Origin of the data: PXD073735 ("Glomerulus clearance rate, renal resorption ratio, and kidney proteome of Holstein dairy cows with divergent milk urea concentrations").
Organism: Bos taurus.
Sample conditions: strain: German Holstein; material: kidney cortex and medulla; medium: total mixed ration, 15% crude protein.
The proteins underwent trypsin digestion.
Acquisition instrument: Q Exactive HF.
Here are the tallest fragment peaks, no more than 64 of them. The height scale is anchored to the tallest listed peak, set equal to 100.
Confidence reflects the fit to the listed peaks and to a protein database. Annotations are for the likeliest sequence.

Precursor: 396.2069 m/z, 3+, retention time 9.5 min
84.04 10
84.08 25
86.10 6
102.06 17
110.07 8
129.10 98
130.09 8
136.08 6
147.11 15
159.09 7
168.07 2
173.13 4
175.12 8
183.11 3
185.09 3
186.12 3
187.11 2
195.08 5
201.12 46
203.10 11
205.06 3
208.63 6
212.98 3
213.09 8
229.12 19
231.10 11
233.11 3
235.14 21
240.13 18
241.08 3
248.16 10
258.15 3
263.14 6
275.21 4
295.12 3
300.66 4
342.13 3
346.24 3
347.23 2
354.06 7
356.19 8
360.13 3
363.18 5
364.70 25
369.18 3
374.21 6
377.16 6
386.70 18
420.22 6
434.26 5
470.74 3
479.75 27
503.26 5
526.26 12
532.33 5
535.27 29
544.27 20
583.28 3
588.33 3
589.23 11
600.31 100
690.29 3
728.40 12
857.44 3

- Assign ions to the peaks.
  m/z 175.12: y1 +R
m/z 374.21: y3 +QA
m/z 503.26: y4 +E
m/z 600.31: y5 +P
m/z 300.66: y5^2+
m/z 728.40: y6 +K
m/z 364.70: y6^2+
m/z 857.44: y7 +E
m/z 479.75: y8^2+ +T
m/z 544.27: y9^2+ +E
m/z 229.12: b2 +VE
m/z 583.28: y5-17
m/z 356.19: y6-17^2+
m/z 420.22: y7-18^2+
m/z 470.74: y8-18^2+
m/z 535.27: y9-18^2+
m/z 201.12: a2
m/z 203.10: int. ET-28
m/z 213.09: int. ET-18
m/z 231.10: int. ET
m/z 84.04: immonium E-18
m/z 84.08: immonium K-17
m/z 102.06: immonium E

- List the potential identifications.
  VETEKPEQAR
Match confidence: very high, 99%

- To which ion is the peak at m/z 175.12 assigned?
  m/z 175.12 = y1; the last residue (R), charge 1+.